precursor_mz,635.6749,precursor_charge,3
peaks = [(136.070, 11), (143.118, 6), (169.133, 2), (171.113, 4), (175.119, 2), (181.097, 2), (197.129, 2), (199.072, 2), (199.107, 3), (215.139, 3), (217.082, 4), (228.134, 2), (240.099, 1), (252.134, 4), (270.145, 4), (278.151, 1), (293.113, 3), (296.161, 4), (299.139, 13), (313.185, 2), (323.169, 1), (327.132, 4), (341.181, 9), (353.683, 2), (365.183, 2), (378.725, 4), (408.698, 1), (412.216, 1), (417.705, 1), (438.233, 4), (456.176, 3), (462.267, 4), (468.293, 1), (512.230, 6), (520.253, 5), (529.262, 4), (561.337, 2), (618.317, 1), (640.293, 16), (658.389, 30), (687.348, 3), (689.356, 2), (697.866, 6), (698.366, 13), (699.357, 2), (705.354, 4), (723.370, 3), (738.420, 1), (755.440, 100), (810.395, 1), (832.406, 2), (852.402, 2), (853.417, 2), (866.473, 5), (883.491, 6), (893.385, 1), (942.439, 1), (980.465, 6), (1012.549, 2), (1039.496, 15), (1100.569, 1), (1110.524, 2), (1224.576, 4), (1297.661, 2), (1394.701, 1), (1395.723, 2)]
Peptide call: AVPTAAPPTSEQPPVSSLR (prob. 99%)
Formula: C83H137N23O28 | Calculated mass: 1904.0003 Da | Explained intensity: 63% | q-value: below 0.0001 | Protein match: Histone deacetylase interacting domain-containing protein (SMACR_05784, A0A8S8ZG17) | Location: 574-592 | Observed mass: 1904.003 Da
Marked peaks:
143.12  a2
169.13  int. VP-CO
171.11  b2
175.12  y1
181.10  int. PT-H2O
197.13  int. VP
199.07  int. SE-H2O
199.11  int. PT
217.08  int. SE
252.13  int. PTA-H2O
270.15  int. PTA
278.15  int. PPT-H2O
296.16  int. PPT
323.17  int. QPP
341.18  int. PTAA
438.23  int. PTAAP
462.27  y4
561.34  y5
640.29  int. PPTSEQ
658.39  y6
689.36  y13-NH3^2+
697.87  y13^2+
738.42  y7-NH3
755.44  y7
866.47  y8-NH3
883.49  y8
1012.55  y9
1297.66  y12

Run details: The sample was sourced from Sordaria macrospora. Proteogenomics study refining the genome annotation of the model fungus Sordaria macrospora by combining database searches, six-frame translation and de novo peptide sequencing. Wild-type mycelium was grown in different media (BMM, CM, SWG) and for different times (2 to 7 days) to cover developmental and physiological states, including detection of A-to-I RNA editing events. Protease: trypsin.